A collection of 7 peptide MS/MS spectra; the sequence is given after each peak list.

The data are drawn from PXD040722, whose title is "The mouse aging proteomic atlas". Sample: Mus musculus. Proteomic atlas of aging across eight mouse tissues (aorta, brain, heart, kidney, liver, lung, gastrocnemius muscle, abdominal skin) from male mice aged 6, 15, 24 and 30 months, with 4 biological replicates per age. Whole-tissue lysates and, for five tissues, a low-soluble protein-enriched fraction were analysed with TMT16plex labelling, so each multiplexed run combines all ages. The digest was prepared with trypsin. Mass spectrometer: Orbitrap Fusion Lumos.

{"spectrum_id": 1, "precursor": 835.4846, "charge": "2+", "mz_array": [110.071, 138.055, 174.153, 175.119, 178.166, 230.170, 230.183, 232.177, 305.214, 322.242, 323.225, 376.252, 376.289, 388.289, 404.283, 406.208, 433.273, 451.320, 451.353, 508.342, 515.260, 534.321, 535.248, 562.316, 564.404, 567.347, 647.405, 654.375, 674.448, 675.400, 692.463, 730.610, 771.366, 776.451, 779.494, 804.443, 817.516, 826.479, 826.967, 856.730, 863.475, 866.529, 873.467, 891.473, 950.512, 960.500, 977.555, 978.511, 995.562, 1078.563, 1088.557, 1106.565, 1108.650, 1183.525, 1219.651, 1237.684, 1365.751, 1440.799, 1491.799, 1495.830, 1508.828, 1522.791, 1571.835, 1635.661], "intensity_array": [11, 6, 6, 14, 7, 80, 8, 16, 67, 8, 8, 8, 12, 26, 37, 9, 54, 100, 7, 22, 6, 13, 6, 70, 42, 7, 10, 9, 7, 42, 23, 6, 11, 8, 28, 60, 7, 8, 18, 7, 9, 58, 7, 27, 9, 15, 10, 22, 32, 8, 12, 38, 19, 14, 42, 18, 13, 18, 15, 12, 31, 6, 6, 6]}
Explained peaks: 451.32 y(1)+, 564.40 y(2)+, 692.46 y(3)+, 779.49 y(4)+, 866.53 y(5)+, 995.56 y(6)+, 1108.65 y(7)+, 433.27 b(1)+, 562.32 b(2)+, 675.40 b(3)+, 804.44 b(4)+, 891.47 b(5)+, 978.51 b(6)+, 1106.57 b(7)+, 1219.65 b(8)+, 674.45 y(3)-H2O+, 977.56 y(6)-H2O+, 873.47 b(5)-H2O+, 960.50 b(6)-H2O+, 1088.56 b(7)-H2O+, 534.32 a(2)+, 647.41 a(3)+, 776.45 a(4)+, 863.48 a(5)+, 950.51 a(6)+, 826.48 precursor-H2O++, 826.97 precursor-NH3++, 305.21 intact tag
Leading candidate: (+304.21)-QELESSQLK(+304.21)
ID confidence: secure

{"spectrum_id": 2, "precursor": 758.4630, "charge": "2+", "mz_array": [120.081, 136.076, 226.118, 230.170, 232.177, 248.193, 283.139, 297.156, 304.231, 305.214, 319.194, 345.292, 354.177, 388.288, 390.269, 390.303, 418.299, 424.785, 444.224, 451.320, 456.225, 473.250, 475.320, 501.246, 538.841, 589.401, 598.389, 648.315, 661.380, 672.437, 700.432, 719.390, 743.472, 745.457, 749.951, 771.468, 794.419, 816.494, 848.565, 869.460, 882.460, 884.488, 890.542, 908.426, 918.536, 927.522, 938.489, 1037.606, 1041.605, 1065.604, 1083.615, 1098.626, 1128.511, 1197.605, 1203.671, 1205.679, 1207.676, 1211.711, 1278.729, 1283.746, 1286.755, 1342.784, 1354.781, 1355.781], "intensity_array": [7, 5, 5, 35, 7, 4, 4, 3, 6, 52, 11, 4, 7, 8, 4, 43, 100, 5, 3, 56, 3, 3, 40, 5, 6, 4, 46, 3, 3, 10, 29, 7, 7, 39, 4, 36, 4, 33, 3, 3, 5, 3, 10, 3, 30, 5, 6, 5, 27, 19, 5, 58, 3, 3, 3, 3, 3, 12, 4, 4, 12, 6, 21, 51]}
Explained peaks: 451.32 y(1)+, 598.39 y(2)+, 745.46 y(3)+, 816.49 y(4)+, 1041.61 y(6)+, 1098.63 y(7)+, 418.30 b(1)+, 475.32 b(2)+, 700.43 b(4)+, 771.47 b(5)+, 918.54 b(6)+, 1065.60 b(7)+, 927.52 y(5)-NH3+, 390.30 a(1)+, 672.44 a(4)+, 743.47 a(5)+, 890.54 a(6)+, 1037.61 a(7)+, 749.95 precursor-NH3++, 226.12 internal-PQ, 283.14 internal-GPQ, 297.16 internal-PQA, 354.18 internal-GPQA, 444.22 internal-PQAF, 120.08 immonium F, 305.21 intact tag
Leading candidate: (+304.21)-LGPQAFFK(+304.21)
ID confidence: secure

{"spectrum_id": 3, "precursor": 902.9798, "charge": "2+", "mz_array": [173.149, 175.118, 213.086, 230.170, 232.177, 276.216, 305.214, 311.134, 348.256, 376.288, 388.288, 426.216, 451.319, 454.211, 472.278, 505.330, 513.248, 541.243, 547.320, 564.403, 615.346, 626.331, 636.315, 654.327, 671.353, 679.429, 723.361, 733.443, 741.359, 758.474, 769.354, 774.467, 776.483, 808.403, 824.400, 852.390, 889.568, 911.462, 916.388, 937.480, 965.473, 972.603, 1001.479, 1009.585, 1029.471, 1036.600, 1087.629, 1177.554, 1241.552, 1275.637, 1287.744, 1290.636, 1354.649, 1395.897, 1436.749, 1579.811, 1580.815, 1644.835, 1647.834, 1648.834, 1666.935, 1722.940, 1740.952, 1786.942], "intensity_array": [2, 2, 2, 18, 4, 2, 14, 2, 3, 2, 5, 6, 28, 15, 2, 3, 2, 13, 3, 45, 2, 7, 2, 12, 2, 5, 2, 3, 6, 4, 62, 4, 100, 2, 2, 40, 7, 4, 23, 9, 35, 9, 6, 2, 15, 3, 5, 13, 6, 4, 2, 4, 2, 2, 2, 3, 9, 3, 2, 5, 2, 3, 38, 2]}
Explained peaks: 451.32 y(1)+, 564.40 y(2)+, 679.43 y(3)+, 776.48 y(4)+, 889.57 y(5)+, 1036.60 y(6)+, 454.21 b(1)+, 541.24 b(2)+, 654.33 b(3)+, 769.35 b(4)+, 916.39 b(5)+, 1029.47 b(6)+, 1241.55 b(8)+, 758.47 y(4)-H2O+, 972.60 y(6)-CH4SO+, 1087.63 y(7)-CH4SO+, 1287.74 y(9)-CH4SO+, 636.32 b(3)-H2O+, 852.39 b(5)-CH4SO+, 965.47 b(6)-CH4SO+, 1177.55 b(8)-CH4SO+, 1290.64 b(9)-CH4SO+, 426.22 a(1)+, 513.25 a(2)+, 626.33 a(3)+, 741.36 a(4)+, 1001.48 a(6)+, 213.09 internal-PD, 305.21 intact tag
Leading candidate: [+304.2071]-C[+45.9877]SLDM[+15.9949]IPDLK[+304.2071]
ID confidence: probable

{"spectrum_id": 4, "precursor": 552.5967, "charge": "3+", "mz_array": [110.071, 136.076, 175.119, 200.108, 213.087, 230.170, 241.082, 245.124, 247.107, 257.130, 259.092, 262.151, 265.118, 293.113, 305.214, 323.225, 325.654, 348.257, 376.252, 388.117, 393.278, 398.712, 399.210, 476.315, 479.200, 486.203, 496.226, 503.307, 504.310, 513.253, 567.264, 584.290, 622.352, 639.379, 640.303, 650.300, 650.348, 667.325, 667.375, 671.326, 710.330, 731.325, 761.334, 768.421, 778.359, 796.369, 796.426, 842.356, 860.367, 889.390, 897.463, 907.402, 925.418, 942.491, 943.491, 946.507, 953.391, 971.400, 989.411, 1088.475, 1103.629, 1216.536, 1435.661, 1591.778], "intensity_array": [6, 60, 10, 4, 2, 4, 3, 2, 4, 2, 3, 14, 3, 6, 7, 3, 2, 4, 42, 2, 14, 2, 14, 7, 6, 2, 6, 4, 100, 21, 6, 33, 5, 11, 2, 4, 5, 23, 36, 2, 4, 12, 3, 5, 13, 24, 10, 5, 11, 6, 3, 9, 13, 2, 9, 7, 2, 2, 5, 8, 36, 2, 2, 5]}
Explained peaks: 175.12 y(1)+, 262.15 y(2)+, 399.21 y(3)+, 200.11 y(3)++, 513.25 y(4)+, 257.13 y(4)++, 584.29 y(5)+, 731.33 y(6)+, 860.37 y(7)+, 989.41 y(8)+, 376.25 b(1)+, 504.31 b(2)+, 667.38 b(3)+, 245.12 y(2)-NH3+, 496.23 y(4)-NH3+, 567.26 y(5)-NH3+, 667.33 y(6)-CH4SO+, 796.37 y(7)-CH4SO+, 842.36 y(7)-H2O+, 925.42 y(8)-CH4SO+, 971.40 y(8)-H2O+, 486.20 y(8)-H2O++, 1088.48 y(9)-CH4SO+, 1216.54 y(10)-CH4SO+, 650.35 b(3)-NH3+, 348.26 a(1)+, 476.32 a(2)+, 639.38 a(3)+, 241.08 internal-EE-H2O, 259.09 internal-EE, 265.12 internal-YE-CO, 293.11 internal-YE, 110.07 immonium H, 136.08 immonium Y, 305.21 intact tag
Leading candidate: (+304.21)-AQYEEM(+15.99)ANHSR
ID confidence: secure

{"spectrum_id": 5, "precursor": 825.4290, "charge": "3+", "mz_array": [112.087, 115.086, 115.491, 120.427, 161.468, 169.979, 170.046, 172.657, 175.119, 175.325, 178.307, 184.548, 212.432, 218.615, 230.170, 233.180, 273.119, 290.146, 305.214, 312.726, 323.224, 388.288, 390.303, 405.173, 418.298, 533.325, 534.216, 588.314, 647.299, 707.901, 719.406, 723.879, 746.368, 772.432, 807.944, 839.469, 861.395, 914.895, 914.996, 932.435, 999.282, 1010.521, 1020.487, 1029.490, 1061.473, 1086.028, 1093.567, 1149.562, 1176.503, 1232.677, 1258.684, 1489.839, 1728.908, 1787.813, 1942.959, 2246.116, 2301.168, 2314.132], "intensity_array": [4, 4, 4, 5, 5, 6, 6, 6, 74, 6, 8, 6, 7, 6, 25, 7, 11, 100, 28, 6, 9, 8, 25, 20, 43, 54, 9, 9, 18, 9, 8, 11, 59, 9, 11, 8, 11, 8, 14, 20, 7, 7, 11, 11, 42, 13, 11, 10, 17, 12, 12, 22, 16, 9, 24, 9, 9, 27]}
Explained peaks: 175.12 y(1)+, 290.15 y(2)+, 405.17 y(3)+, 534.22 y(4)+, 647.30 y(5)+, 746.37 y(6)+, 861.40 y(7)+, 932.44 y(8)+, 1061.47 y(9)+, 1176.50 y(10)+, 418.30 b(1)+, 533.33 b(2)+, 719.41 b(3)+, 1728.91 b(9)+, 273.12 y(2)-NH3+, 1020.49 y(14)-NH3++, 390.30 a(1)+, 112.09 immonium R-NH3, 305.21 intact tag
Leading candidate: (+304.21)-IDWFK(+304.21)DEADVLEDDR
ID confidence: secure

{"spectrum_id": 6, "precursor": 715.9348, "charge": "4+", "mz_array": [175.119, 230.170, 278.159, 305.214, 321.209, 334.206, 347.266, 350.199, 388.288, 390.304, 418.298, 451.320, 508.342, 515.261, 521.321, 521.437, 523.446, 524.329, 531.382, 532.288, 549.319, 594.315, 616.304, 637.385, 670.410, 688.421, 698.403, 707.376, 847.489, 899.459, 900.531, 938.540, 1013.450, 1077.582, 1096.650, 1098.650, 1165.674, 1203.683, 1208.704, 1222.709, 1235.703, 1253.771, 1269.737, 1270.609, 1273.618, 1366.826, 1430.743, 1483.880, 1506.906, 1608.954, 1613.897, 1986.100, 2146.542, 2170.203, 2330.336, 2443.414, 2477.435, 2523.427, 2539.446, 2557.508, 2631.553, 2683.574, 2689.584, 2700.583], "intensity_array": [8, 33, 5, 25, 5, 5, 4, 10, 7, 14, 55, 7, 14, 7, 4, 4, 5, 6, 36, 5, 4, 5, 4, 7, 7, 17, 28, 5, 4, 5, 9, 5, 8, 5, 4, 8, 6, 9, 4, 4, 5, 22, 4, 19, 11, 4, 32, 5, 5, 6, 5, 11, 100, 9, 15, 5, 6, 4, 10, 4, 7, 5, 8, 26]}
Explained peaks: 451.32 y(1)+, 508.34 y(2)+, 637.39 y(3)+, 1253.77 y(6)+, 2330.34 y(13)+, 1165.67 y(13)++, 2443.41 y(14)+, 418.30 b(1)+, 531.38 b(2)+, 1506.91 b(8)+, 390.30 a(1)+, 847.49 internal-PSTK(+304.21)E, 305.21 intact tag
Leading candidate: (+304.21)-IIPSTK(+304.21)EETPSK(+304.21)EGK(+304.21)
ID confidence: secure

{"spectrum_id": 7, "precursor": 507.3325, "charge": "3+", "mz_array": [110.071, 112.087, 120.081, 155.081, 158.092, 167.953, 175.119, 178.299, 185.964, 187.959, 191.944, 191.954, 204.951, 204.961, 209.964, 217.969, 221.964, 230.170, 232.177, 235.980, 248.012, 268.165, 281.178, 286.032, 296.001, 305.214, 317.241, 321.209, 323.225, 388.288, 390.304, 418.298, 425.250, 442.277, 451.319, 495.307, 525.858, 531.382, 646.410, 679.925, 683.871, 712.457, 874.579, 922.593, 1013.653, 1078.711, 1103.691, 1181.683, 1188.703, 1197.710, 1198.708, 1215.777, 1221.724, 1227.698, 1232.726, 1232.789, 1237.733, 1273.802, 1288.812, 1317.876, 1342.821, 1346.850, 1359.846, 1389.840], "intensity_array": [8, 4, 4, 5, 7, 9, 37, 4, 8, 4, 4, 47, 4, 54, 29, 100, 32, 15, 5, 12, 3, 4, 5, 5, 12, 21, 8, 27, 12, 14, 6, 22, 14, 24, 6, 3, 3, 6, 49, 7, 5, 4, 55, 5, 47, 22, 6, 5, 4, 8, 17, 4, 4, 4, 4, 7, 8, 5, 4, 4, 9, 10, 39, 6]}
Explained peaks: 175.12 y(1)+, 442.28 y(4)+, 874.58 y(5)+, 495.31 y(6)++, 418.30 b(1)+, 531.38 b(2)+, 646.41 b(3)+, 1078.71 b(4)+, 1232.79 b(6)+, 158.09 y(1)-NH3+, 425.25 y(4)-NH3+, 390.30 a(1)+, 268.17 internal-PGL, 112.09 immonium R-NH3, 305.21 intact tag
Leading candidate: (+304.21)-LLDK(+304.21)PGLR
ID confidence: secure